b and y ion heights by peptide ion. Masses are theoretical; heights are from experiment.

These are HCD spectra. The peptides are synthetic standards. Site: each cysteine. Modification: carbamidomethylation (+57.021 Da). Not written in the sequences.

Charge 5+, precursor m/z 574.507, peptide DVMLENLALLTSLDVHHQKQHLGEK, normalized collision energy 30
147.113 = 90 (y1)
215.103 = 340 (b2)
333.177 = 130 (y3)
346.143 = 140 (b3)
446.261 = 90 (y4)
447.578 = 30 (y11+++)
459.227 = 50 (b4)
523.615 = 110 (y13+++)
552.625 = 170 (y14+++)
552.799 = 120 (y9++)
583.320 = 90 (y5)
586.308 = 390 (y15+++)
588.270 = 80 (b5)
621.329 = 180 (y10++)
624.003 = 120 (y16+++)
670.863 = 240 (y11++)
702.313 = 120 (b6)
711.378 = 40 (y6)
728.376 = 380 (y12++)
784.918 = 380 (y13++)
815.397 = 200 (b7)
828.434 = 659 (y14++)
839.473 = 80 (y7)
878.958 = 999 (y15++)
886.434 = 80 (b8)
935.500 = 390 (y16++)
967.532 = 70 (y8)
992.042 = 120 (y17++)
1027.561 = 110 (y18++)
1104.591 = 90 (y9)
1241.650 = 30 (y10)

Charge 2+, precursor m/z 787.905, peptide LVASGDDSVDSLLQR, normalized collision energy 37
175.119 = 310 (y1)
213.160 = 999 (b2)
284.197 = 140 (b3)
303.178 = 170 (y2)
371.229 = 20 (b4)
416.262 = 190 (y3)
529.346 = 100 (y4)
616.378 = 859 (y5)
731.405 = 460 (y6)
830.473 = 180 (y7)
917.505 = 400 (y8)
1032.532 = 260 (y9)
1147.559 = 100 (y10)
1204.580 = 220 (y11)
1291.612 = 280 (y12)
1362.650 = 380 (y13)
1461.718 = 20 (y14)

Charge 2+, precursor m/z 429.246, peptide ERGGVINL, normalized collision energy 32
132.102 = 210 (y1)
246.145 = 160 (y2)
286.151 = 30 (b2)
400.194 = 80 (b4)
499.262 = 999 (b5)
612.346 = 410 (b6)
726.389 = 280 (b7)

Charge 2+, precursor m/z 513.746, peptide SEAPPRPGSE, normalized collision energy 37
148.060 = 30 (y1)
217.082 = 759 (b2)
288.119 = 80 (b3)
321.664 = 30 (y6++)
370.190 = 649 (y7++)
389.167 = 70 (y4)
545.268 = 80 (y5)
638.326 = 20 (b6)
642.321 = 939 (y6)
739.373 = 999 (y7)
792.400 = 20 (b8)
810.410 = 500 (y8)

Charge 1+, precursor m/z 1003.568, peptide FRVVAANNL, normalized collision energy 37
304.177 = 999 (b2)
403.245 = 380 (b3)
502.314 = 285 (b4)
573.351 = 238 (b5)
644.388 = 143 (b6)
758.431 = 380 (b7)
872.474 = 190 (b8)

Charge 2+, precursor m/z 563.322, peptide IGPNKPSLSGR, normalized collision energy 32
171.113 = 30 (b2)
175.119 = 50 (y1)
232.140 = 10 (y2)
319.172 = 30 (y3)
372.722 = 50 (y7++)
382.208 = 30 (b4)
429.743 = 30 (y8++)
478.270 = 410 (y9++)
506.780 = 679 (y10++)
510.303 = 30 (b5)
519.289 = 40 (y5)
616.341 = 999 (y6)
744.436 = 110 (y7)
858.479 = 80 (y8)
955.532 = 40 (y9)
1012.553 = 30 (y10)

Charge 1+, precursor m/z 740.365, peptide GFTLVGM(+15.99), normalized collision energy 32
166.053 = 300 (y1)
205.097 = 90 (b2)
223.075 = 470 (y2)
306.145 = 999 (b3)
322.143 = 340 (y3)
419.229 = 370 (b4)
435.227 = 70 (y4)
518.297 = 70 (b5)
536.275 = 40 (y5)

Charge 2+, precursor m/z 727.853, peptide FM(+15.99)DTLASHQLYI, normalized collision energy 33
132.102 = 140 (y1)
295.111 = 859 (b2)
295.165 = 949 (y2)
410.138 = 480 (b3)
460.203 = 230 (b8++)
511.186 = 280 (b4)
524.232 = 999 (b9++)
536.308 = 80 (y4)
580.774 = 110 (b10++)
624.270 = 110 (b5)
673.367 = 230 (y5)
695.307 = 70 (b6)
760.399 = 180 (y6)
782.339 = 40 (b7)
831.436 = 200 (y7)
919.398 = 250 (b8)
944.520 = 170 (y8)
1045.568 = 100 (y9)
1047.456 = 410 (b9)
1307.630 = 40 (y11)

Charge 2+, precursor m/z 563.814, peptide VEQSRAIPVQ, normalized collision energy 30
147.076 = 719 (y1)
229.118 = 90 (b2)
246.145 = 80 (y2)
336.177 = 30 (b6++)
343.198 = 669 (y3)
357.177 = 10 (b3)
392.719 = 40 (b7++)
441.246 = 170 (b8++)
456.282 = 20 (y4)
490.780 = 20 (b9++)
600.310 = 30 (b5)
671.347 = 120 (b6)
770.452 = 50 (y7)
784.431 = 999 (b7)
881.484 = 40 (b8)
898.510 = 140 (y8)
980.552 = 400 (b9)
1027.553 = 20 (y9)